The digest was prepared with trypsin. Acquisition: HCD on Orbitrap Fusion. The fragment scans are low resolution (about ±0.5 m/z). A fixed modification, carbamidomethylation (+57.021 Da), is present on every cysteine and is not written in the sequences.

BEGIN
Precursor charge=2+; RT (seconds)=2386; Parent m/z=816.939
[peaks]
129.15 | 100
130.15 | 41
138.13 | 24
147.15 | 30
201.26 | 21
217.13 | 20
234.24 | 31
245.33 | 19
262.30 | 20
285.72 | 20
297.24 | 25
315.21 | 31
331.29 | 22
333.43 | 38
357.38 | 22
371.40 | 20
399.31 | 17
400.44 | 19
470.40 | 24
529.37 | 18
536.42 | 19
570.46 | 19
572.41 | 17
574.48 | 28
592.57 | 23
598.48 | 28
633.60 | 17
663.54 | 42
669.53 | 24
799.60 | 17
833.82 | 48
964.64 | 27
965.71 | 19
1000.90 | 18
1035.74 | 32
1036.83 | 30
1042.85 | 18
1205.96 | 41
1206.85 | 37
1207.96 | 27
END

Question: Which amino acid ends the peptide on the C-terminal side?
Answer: K, lysine.

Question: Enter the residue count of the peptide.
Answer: Residues: 17.

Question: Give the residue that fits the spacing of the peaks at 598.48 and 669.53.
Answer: The spacing comes out at 71.05. That corresponds to alanine (A), residue mass 71.04.

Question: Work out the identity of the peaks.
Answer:
  147.15 y1 +K
  234.24 y2 +S
  333.43 y3 +V
  592.57 y6 +GSD
  663.54 y7 +A
  833.82 y9 +GI
  964.64 y10 +M
  1035.74 y11 +A
  1205.96 y13 +GI
  315.21 b3 +KAD
  598.48 b6 +IGI
  669.53 b7 +A
  129.15 y1-H2O
  574.48 y6-H2O
  297.24 b3-H2O
  400.44 a4
  570.46 a6
  965.71 y10 isotope
  1206.85 y13 isotope

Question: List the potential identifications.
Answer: KADIGIAMGIAGSDVSK, high, 99%

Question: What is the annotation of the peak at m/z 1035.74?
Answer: m/z 1035.74: y11, the last 11 residues (AMGIAGSDVSK), charge 1+.

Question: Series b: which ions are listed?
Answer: b3, b6 and b7.